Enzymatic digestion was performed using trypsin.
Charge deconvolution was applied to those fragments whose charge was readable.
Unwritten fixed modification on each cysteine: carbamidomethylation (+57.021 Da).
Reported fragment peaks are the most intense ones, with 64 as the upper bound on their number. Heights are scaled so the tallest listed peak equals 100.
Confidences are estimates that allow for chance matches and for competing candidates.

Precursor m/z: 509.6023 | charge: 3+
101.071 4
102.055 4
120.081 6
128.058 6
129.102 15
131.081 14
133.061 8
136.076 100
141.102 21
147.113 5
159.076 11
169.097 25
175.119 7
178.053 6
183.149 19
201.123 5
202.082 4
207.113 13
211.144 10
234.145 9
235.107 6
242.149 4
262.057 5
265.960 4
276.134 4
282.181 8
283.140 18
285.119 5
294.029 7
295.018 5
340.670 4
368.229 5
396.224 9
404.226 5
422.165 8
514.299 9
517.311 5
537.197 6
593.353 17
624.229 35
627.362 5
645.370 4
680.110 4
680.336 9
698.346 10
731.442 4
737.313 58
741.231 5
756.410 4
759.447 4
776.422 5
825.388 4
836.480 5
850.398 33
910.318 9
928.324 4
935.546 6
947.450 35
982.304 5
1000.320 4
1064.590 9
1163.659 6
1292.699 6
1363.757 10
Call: YAEVEVDKPHALR [confident]
Modified residues: none
Calculated mass: 1525.7889 Da
Precursor mass error: -2.5 ppm
Neutral mass: 1525.785 Da
Marked peaks: 102.055: imm(E), 136.076: imm(Y), 175.119: y1, 207.113: a2, 235.107: b2, 593.353: y5, 836.480: y7, 935.546: y8, 1064.590: y9, 1163.659: y10, 1292.699: y11